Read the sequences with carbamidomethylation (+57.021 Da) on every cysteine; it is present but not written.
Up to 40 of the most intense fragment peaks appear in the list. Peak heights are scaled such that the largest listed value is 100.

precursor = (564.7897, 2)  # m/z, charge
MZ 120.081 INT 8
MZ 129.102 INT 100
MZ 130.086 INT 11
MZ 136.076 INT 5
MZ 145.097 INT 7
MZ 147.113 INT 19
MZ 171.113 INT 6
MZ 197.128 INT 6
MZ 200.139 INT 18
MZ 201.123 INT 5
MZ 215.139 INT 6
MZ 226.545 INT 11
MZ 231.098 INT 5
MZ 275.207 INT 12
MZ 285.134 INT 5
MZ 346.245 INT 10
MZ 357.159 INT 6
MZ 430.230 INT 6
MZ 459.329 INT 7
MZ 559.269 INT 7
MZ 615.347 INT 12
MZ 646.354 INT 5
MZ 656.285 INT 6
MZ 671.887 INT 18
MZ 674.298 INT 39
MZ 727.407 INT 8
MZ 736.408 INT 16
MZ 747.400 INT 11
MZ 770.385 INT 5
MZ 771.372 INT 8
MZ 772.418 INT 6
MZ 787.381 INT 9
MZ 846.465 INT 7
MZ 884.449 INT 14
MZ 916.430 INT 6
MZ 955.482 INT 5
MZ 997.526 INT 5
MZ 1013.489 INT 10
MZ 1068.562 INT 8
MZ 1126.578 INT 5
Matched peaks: 129.102 y1-H2O | 130.086 y1-NH3 | 147.113 y1 | 357.159 b3 | 772.418 y6
Candidate: CPVIIMHMK (prob. 0.65); alternatively MMEFMLKAK (prob. 0.05)
More than one peptide fits the precursor and some of the fragments.
Measured neutral mass: 1127.565 Da

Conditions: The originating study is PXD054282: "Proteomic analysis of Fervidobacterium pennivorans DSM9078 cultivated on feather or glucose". Derived from Fervidobacterium pennivorans DSM 9078. Sample details: strain: DSM 9078; genome: CP003260. Proteins were digested with trypsin. Instrument = Orbitrap Exploris 480.